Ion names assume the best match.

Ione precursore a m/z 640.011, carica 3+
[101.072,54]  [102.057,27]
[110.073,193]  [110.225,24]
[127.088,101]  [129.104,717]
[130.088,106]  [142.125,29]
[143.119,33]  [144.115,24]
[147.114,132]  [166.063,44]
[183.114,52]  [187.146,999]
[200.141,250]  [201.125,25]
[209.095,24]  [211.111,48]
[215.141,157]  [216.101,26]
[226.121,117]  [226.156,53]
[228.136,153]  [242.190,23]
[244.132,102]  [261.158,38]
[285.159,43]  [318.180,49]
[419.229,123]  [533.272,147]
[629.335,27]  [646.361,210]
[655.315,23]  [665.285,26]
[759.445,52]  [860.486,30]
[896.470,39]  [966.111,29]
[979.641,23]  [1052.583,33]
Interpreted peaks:
mz,ion
147.114,y1
261.158,y2
318.180,y3
419.229,y4
533.272,y5
646.361,y6
759.445,y7
860.486,y8
129.104,y1-H2O
130.088,y1-NH3
244.132,y2-NH3
629.335,y6-NH3
Possible identities:
#1 (ac)-TIKVDKDN(deam)TTIINTGNK	0.60
#2 (ac)-TIKVDKDNTTIINTGNK selected as M+1	0.35
The 1 Da shift has two readings: isotope or deamidation.
Measured neutral mass: 1917.011 Da

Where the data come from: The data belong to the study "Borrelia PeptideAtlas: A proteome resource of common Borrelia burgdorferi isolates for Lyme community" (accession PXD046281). Sample from Borreliella burgdorferi. Recorded for this sample: strain: B31; time: stationary phase; method: Q Exactive.